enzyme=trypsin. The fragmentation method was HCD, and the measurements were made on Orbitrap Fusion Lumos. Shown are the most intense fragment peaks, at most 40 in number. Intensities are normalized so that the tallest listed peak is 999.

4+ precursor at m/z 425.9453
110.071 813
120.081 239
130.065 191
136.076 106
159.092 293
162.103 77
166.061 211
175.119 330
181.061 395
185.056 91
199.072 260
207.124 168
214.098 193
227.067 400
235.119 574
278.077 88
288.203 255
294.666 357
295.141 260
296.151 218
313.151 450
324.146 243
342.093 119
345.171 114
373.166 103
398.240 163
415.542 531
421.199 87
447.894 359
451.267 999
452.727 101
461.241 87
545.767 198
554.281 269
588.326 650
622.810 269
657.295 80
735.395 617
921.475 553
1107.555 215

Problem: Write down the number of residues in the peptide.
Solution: 12 amino acid residues.

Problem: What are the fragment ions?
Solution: 175.119 [y1]; 288.203 [y2]; 451.267 [y3]; 588.326 [y4]; 294.666 [y4^2]; 735.395 [y5]; 921.475 [y6]; 461.241 [y6^2]; 1107.555 [y7]; 554.281 [y7^2]; 622.810 [y8^2]; 415.542 [y8^3]; 447.894 [y9^3]; 452.727 [y6-NH3^2]; 545.767 [y7-NH3^2]; 227.067 [b2-H2O]; 342.093 [b3-H2O]; 207.124 [internal-PH-CO]; 235.119 [internal-PH]; 296.151 [internal-HW-CO]; 324.146 [internal-HW]; 345.171 [internal-WW-CO]; 373.166 [internal-WW]; 421.199 [internal-PHW]; 657.295 [internal-HWWF]; 110.071 [imm(H)]; 120.081 [imm(F)]; 136.076 [imm(Y)]; 159.092 [imm(W)]

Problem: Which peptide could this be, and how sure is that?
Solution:
1. EDDPHWWFHYLR - 0.99

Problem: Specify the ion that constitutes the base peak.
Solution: At m/z 451.267 the ion is y3, which denotes the last 3 residues (YLR), charge 1+.

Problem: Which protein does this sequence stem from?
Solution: Fibromodulin (FMOD, Q06828), residues 21 to 32.

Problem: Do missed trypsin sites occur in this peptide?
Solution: None present.

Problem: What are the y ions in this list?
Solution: y1, y2, y3, y4, y5, y6, y7, y8 and y9.